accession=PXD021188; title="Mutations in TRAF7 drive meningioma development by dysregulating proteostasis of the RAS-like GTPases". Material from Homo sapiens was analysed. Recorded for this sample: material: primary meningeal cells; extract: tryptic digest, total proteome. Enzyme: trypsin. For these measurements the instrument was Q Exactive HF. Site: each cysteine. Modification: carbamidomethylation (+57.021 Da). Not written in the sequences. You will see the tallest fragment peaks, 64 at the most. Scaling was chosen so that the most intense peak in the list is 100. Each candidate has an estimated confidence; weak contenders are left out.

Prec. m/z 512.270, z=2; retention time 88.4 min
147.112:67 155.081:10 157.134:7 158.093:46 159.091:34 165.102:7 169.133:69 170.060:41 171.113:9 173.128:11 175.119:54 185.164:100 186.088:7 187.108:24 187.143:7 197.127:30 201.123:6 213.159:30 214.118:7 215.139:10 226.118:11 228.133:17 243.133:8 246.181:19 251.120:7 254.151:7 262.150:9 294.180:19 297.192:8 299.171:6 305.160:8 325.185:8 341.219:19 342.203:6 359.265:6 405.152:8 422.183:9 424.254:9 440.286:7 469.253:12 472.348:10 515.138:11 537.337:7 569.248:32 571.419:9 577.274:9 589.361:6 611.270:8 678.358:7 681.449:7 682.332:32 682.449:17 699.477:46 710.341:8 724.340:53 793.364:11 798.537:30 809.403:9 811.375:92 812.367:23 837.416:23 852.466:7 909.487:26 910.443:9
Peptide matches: {"LVELFCSR": "99%"}
PTMs: only the fixed ones
Molecular formula: C45H74N12O13S
Monoisotopic mass: 1022.5219 Da
Matched intensity: 34%
Bond coverage: 7 of 7
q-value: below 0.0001
Species: Homo sapiens
Observed mass: 1022.525 Da
Peak identities: {"185.164": "a2", "811.375": "y6", "175.119": "y1", "158.093": "y1-NH3", "682.332": "y5", "569.248": "y4", "213.159": "b2", "793.364": "y6-H2O", "262.150": "y2", "910.443": "y7", "422.183": "y3", "405.152": "y3-NH3", "342.203": "b3"}